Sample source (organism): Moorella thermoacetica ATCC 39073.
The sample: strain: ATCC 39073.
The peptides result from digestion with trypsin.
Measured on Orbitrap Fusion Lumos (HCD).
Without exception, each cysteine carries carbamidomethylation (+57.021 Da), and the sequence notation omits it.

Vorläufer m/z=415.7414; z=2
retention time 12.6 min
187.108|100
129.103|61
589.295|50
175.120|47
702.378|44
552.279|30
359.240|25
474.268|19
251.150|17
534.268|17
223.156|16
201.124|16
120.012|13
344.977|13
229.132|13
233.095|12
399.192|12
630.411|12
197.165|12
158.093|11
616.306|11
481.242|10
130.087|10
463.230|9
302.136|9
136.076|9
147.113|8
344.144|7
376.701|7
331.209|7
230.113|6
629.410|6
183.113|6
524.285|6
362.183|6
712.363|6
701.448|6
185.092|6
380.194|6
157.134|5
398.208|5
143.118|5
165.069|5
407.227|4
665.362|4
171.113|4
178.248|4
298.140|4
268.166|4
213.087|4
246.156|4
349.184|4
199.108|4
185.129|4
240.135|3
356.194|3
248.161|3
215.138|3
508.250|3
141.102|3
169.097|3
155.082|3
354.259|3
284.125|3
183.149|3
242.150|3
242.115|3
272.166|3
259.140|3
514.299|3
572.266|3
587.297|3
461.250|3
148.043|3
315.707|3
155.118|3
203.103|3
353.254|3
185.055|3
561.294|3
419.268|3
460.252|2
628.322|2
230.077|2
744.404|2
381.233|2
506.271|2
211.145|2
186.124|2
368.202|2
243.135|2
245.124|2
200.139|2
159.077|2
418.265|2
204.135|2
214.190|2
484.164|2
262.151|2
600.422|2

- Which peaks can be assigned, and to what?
  y5 589.295, y1 175.120, y6 702.378, y3 359.240, y4 474.268, y2-NH3 229.132, y1-NH3 158.093, int(IDD) 344.144, parent-NH3 2+ 407.227, y2 246.156, y5-NH3 572.266, a2 214.190

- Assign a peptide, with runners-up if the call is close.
  KIDDIAR
Certainty: 99%

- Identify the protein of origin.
  Iron-containing alcohol dehydrogenase (Moth_1911, Q2RH78), residues 29 to 35; it is shared, with other genes numbering 1.

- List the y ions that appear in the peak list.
  y1, y2, y3, y4, y5 and y6.